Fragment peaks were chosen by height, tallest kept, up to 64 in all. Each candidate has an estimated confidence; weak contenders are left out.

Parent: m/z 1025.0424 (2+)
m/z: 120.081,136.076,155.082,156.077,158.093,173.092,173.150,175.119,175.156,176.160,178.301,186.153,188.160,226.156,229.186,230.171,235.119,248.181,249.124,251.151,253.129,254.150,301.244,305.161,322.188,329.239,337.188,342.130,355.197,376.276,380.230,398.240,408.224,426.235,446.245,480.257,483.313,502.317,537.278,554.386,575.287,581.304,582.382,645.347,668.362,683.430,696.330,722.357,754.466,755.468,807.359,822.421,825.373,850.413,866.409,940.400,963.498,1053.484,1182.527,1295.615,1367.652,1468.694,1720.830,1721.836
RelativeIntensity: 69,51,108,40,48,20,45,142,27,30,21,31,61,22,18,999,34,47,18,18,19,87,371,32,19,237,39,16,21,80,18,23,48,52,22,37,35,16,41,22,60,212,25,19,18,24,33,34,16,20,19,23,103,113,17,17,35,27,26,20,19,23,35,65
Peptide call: (+229.16)-VPGVTAIELDEDTGTFR, near certain, 99%
PTMs: a TMT 6/10/11-plex tag on the N-terminus
Formula: C87[13C]4H146N21[15N]O31
Calculated monoisotopic mass: 2048.0629 Da
Precursor mass error: +3.6 ppm
Bonds covered: 14 of 16
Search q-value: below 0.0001
Organism: Mus musculus
Observed mass: 2048.070 Da
Order not shown by the fragments: P2-G3, G14-T15
Annotated peaks: 175.12 (y1) | 322.19 (y2) | 480.26 (y4) | 581.30 (y5) | 696.33 (y6) | 825.37 (y7) | 940.40 (y8) | 1053.48 (y9) | 1182.53 (y10) | 1295.62 (y11) | 1720.83 (y16) | 329.24 (b1) | 483.31 (b3) | 582.38 (b4) | 683.43 (b5) | 754.47 (b6) | 158.09 (y1-NH3) | 305.16 (y2-NH3) | 807.36 (y7-H2O) | 301.24 (a1) | 554.39 (a4) | 254.15 (internal PGV) | 355.20 (internal PGVT) | 426.24 (internal PGVTA) | 120.08 (F immonium) | 230.17 (cleaved tag) | 1721.84 (y16 isotope)

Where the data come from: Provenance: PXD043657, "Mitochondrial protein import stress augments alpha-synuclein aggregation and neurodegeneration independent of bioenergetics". Species: Mus musculus. The sample: material: spinal cord, Triton X-100 insoluble fraction; extract: 0.5% Triton X-100 insoluble fraction. Protease used: trypsin. The instrument used was Orbitrap Fusion Lumos.